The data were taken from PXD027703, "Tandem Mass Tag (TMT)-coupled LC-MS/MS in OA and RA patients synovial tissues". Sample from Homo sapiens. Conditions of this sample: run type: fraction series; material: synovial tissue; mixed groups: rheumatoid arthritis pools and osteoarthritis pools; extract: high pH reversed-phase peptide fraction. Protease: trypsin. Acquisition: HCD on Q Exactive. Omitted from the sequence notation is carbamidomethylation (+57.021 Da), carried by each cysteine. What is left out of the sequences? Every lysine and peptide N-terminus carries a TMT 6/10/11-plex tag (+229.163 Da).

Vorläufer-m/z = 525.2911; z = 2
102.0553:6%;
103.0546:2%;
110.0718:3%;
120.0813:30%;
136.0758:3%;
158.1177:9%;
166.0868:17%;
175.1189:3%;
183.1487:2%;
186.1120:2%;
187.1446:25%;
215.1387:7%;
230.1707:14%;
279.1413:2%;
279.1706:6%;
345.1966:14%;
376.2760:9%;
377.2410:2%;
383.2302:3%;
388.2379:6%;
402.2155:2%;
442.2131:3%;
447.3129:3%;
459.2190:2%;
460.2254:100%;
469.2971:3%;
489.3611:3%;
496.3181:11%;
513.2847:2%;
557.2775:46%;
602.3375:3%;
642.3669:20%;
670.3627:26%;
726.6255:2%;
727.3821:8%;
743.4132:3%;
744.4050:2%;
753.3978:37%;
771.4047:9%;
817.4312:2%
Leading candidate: DDPITLF
Posterior probability: 0.99
Competing matches: -
Mass error: +3.1 ppm
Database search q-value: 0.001
Species: Homo sapiens
Precursor neutral mass: 1048.568 Da
Order not fixed by the main ion series: none
Ions assigned: 120.08 -> immonium F | 166.09 -> y1 | 187.14 -> internal IT-CO | 215.14 -> internal IT | 230.17 -> cleaved tag | 279.17 -> y2 | 345.20 -> b1 | 442.21 -> b2-H2O | 460.23 -> b2 | 557.28 -> b3 | 642.37 -> a4 | 670.36 -> b4 | 743.41 -> a5 | 753.40 -> b5-H2O | 771.40 -> b5